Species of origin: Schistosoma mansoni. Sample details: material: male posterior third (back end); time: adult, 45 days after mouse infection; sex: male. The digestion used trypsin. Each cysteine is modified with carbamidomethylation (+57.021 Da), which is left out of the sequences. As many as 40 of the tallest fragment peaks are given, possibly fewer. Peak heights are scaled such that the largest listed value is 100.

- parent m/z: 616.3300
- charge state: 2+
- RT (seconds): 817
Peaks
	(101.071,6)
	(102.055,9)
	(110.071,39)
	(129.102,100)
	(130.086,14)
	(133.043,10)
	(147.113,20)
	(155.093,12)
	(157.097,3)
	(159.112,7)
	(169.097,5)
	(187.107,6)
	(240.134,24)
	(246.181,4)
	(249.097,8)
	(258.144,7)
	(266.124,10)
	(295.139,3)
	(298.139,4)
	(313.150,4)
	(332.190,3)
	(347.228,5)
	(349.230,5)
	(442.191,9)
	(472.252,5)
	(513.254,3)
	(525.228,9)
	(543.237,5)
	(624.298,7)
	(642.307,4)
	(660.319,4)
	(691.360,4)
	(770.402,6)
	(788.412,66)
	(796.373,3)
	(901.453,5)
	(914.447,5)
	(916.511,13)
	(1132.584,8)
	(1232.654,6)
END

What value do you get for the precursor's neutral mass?
1230.645 Da, from (m/z − 1.00728) × 2.

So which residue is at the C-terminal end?
K, that is, lysine.

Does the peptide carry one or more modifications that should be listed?
None.

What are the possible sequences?
VSEKPSQETVK (very strong)

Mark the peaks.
[(129.102, "y1-H2O"), (788.412, "y7"), (147.113, "y1"), (130.086, "y1-NH3"), (916.511, "y8"), (102.055, "Imm-E"), (442.191, "internal PSQE"), (1132.584, "y10"), (159.112, "a2"), (101.071, "Imm-Q"), (187.107, "b2"), (770.402, "y7-H2O"), (347.228, "y3"), (169.097, "b2-H2O"), (543.237, "internal PSQET"), (691.360, "y6"), (642.307, "internal PSQETV"), (313.150, "internal PSQ"), (298.139, "b3-H2O"), (246.181, "y2"), (295.139, "internal PSQ-H2O")]